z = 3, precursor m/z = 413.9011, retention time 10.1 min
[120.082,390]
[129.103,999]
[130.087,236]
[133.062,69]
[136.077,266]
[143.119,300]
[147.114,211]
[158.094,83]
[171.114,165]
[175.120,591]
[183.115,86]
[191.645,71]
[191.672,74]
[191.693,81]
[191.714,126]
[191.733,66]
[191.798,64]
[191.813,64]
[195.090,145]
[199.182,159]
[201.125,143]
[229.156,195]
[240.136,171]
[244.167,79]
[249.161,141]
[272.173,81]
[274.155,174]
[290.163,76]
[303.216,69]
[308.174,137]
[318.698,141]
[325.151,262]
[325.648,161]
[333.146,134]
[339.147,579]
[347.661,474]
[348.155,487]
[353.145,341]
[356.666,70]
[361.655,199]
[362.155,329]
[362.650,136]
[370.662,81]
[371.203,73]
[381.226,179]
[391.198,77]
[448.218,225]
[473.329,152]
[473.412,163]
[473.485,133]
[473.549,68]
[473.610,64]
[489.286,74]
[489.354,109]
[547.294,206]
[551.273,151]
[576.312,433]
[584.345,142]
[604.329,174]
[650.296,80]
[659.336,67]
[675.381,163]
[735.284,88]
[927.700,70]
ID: HGIKEVSGERK
Confidence: 0.99
Precursor error: +6.7 ppm
Explained intensity: 25%
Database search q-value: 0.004
Protein's organism: Homo sapiens
Order not fixed by the main ion series: H1-G2, K4-E5, G8-E9
Assignments:
129.103  y1-H2O+
130.087  y1-NH3+
147.114  y1+
195.090  b2+
274.155  b5-H2O++
290.163  b3-H2O+
303.216  y2+
308.174  b3+
489.286  y4+
547.294  b10++
576.312  y5+
675.381  y6+

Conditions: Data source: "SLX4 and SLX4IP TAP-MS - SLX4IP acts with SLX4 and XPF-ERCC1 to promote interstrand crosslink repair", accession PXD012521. Material from Homo sapiens was analysed. Recorded for this sample: strain: HEK293T; material: cells; treatment: untreated; extract: tandem affinity purification (streptavidin and S-protein beads). The enzyme used for digestion was trypsin. How were the spectra acquired? On Q Exactive, using HCD.